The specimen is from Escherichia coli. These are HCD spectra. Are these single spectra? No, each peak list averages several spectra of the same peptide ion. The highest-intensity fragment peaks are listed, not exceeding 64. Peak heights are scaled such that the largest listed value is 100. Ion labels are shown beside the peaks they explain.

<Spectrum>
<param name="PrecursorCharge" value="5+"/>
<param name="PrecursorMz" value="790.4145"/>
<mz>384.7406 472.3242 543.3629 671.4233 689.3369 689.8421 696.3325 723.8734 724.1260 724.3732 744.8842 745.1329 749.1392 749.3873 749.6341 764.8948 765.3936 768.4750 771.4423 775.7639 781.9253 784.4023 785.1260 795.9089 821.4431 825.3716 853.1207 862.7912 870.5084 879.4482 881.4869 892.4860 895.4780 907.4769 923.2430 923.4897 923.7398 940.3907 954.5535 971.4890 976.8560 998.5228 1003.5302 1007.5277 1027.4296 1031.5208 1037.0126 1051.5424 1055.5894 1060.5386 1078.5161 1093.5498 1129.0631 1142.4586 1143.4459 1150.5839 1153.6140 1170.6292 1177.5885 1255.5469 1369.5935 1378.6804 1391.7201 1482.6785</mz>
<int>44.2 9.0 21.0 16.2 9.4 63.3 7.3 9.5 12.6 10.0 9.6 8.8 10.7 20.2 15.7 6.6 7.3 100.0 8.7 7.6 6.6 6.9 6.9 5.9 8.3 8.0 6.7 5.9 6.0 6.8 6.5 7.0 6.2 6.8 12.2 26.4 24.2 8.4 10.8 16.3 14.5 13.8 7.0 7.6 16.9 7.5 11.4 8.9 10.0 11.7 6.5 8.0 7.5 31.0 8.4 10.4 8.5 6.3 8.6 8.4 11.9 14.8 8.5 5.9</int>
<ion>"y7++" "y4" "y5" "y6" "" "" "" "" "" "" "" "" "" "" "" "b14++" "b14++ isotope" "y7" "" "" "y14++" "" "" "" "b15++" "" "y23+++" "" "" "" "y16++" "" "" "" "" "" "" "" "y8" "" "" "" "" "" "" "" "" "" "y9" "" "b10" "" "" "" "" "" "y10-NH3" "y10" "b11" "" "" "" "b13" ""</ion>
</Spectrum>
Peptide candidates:
1) SGISFVDRSEVLTHIGN[+0.9840]EMLAKGVVHDTWPQALIAR (confidence 0.90)
Modified residues: deamidation on N17; Elemental formula: C175H279N49O53S; Theoretical neutral mass: 3947.0364 Da; Matched intensity: 35%; Cleavages seen: 14 of 35; Protein: PTS system galactitol-specific EIIA component (gatA, P69828); Position in protein: 8-43; Taxon: Escherichia coli; Stretches of unproven order: S1-E10, L12-T13, G16-L20, A21-K22, G23-H26, L33-R36